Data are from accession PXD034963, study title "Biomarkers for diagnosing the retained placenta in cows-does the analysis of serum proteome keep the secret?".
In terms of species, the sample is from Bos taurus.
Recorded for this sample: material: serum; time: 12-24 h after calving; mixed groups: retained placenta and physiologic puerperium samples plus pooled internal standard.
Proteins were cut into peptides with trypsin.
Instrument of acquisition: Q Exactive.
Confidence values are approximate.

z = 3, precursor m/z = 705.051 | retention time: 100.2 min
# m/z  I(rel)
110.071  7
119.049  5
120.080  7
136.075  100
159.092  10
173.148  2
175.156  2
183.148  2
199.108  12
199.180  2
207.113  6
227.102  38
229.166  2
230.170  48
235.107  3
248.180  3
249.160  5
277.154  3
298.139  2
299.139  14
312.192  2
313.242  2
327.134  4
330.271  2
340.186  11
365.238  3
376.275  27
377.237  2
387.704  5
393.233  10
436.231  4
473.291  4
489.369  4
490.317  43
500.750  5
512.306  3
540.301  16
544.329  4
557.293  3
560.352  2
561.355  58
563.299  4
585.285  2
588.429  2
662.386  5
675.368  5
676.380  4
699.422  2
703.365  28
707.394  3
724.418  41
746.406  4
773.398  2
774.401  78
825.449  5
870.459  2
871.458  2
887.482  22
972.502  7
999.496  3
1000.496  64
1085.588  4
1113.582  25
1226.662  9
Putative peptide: (+229.16)-YFYAPELLYYANK(+229.16) - 99%
Chemical formula: C99[13C]8H151N17[15N]2O25 | Theoretical neutral mass: 2112.1338 Da | Share of listed intensity explained: 88% | Backbone bonds with an ion: 12 of 12 | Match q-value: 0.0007 | From protein: Albumin (ALB, P02769) | Species: Bos taurus | Order taken from the database: none
Ions assigned:
120.080,imm F
136.075,imm Y
199.108,PE-CO internal
207.113,YA-CO internal
227.102,PE internal
230.170,cleaved tag
235.107,YA internal
249.160,LY-CO internal
277.154,LY internal
298.139,APE internal
299.139,YY-CO internal
327.134,YY internal
340.186,PEL internal
365.238,a1
376.275,y1
393.233,b1
473.291,y2-NH3
490.317,y2
512.306,a2
540.301,b2
544.329,y3-NH3
561.355,y3
675.368,a3
703.365,b3
707.394,y4-NH3
724.418,y4
746.406,a4
774.401,b4
870.459,y5-NH3
871.458,b5
887.482,y5
972.502,a6
1000.496,b6
1085.588,a7
1113.582,b7
1226.662,b8